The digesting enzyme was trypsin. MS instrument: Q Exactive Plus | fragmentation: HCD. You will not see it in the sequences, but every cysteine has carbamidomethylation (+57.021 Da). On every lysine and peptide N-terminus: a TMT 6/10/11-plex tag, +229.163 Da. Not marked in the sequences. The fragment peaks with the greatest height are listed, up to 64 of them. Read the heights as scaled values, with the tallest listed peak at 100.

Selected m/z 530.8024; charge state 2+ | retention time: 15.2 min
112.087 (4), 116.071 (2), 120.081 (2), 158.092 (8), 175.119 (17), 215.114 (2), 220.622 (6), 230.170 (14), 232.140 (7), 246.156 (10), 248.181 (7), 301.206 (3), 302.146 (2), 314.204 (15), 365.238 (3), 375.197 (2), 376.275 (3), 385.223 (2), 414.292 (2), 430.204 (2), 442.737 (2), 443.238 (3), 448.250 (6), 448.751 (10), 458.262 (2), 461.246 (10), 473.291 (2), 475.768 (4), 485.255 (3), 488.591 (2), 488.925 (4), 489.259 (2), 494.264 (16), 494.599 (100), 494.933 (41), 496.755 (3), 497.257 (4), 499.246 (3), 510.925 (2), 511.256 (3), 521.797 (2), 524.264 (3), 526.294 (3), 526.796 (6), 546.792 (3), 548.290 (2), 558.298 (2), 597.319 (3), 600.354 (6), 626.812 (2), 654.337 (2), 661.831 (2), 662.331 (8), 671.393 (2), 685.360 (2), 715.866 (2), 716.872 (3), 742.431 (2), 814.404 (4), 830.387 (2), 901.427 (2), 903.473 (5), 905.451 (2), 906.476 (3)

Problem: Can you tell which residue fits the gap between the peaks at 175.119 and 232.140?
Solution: The match is glycine (G): gap 57.021, residue mass 57.021.

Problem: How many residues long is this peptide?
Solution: Number of residues: 9.

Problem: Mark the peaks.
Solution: 175.119 y1 +R, 232.140 y2 +G, 461.246 y5 +AAS, 301.206 b1 +A, 414.292 b2 +L, 600.354 b4 +AD, 671.393 b5 +A, 742.431 b6 +A, 158.092 y1-NH3, 215.114 y2-NH3, 302.146 y3-NH3, 443.238 y5-H2O, 521.797 parent-H2O 2+, 112.087 immonium R-NH3, 230.170 whole tag

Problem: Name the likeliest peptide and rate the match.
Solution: ALADAASGR 0.99

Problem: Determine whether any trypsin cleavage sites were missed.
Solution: Missed cleavages: none.

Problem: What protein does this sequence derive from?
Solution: Solute-binding protein family 3/N-terminal domain-containing protein (E8L03_10025, A0ABX6NF66), residues 59 to 67; number of other genes with the same peptide: 1.

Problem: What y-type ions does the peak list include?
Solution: y1, y2 and y5.

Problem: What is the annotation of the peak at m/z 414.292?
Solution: Peak at m/z 414.292, assigned b2: the first 2 residues (AL), charge 1+.